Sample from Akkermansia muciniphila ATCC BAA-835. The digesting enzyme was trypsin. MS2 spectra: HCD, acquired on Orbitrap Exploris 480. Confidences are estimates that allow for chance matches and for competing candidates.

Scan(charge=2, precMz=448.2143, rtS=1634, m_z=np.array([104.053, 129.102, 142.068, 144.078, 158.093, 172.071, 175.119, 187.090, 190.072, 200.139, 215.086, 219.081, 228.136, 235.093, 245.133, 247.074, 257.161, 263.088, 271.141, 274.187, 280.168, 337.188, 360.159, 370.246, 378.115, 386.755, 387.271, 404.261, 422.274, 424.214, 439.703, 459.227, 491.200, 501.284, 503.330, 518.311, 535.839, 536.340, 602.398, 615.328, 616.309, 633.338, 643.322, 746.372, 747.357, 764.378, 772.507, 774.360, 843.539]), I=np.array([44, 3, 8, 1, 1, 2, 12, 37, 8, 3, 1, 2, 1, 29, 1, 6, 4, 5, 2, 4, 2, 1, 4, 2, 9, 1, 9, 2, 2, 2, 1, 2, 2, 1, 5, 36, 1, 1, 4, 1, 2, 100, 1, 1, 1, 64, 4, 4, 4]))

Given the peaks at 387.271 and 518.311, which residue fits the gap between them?
Delta = 131.040; match: methionine (M) (residue mass 131.040).

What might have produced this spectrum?
* MMDMLVR [confident]

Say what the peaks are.
104.053 imm M, 158.093 y1-NH3, 175.119 y1, 219.081 internal MD-CO, 235.093 a2, 245.133 internal ML, 247.074 internal MD, 257.161 y2-NH3, 263.088 b2, 274.187 y2, 360.159 internal DML, 370.246 y3-NH3, 378.115 b3, 387.271 y3, 439.703 precursor-NH3++, 459.227 internal DMLV, 491.200 internal MDML, 501.284 y4-NH3, 518.311 y4, 615.328 y5-H2O, 616.309 y5-NH3, 633.338 y5, 746.372 y6-H2O, 747.357 y6-NH3, 764.378 y6
Further peaks fit a co-eluting peptide: NGVNLAGLVVTKR (3+, m/z 447.61): 172.071 b2, 271.141 b3, 404.261 y3, 503.330 y4, 602.398 y5, 772.507 y7, 843.539 y8